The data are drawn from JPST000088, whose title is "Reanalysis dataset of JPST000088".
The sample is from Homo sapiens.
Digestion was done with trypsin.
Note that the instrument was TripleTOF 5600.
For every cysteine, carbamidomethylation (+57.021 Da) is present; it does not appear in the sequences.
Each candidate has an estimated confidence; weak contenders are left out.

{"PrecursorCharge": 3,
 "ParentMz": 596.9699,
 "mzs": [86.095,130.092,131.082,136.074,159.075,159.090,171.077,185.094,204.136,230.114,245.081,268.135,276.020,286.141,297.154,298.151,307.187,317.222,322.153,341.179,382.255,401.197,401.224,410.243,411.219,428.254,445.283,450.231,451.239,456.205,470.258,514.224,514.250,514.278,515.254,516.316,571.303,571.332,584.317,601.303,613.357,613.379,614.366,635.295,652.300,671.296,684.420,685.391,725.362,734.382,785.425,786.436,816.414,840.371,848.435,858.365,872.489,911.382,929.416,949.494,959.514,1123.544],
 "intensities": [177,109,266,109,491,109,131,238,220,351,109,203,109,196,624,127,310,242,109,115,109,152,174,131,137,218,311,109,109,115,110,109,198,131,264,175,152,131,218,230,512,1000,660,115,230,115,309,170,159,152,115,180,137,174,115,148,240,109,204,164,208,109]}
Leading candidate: SAAPSTLDSSSTAPAQLGK
Certainty: very high, 99%
Mass error: -1.3 ppm | Matched intensity: 35% | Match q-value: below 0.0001 | Protein match: Signal recognition particle receptor subunit beta (SRPRB, Q9Y5M8) | Location: 209-227 | Neutral mass: 1787.888 Da | Residues whose order the peaks leave open: S1-A2, P4-T6, L7-S9, S11-A13, G18-K19
Peak labels:
86.095: imm L/I
131.082: a2
159.075: b2
204.136: y2
230.114: b3
286.141: internal-PST
307.187: y6(2+)
317.222: y3
410.243: internal-PAQL
428.254: y4-NH3
445.283: y4
514.250: internal-PSTLD
515.254: b6
516.316: y5
613.357: y6
872.489: y9
959.514: y10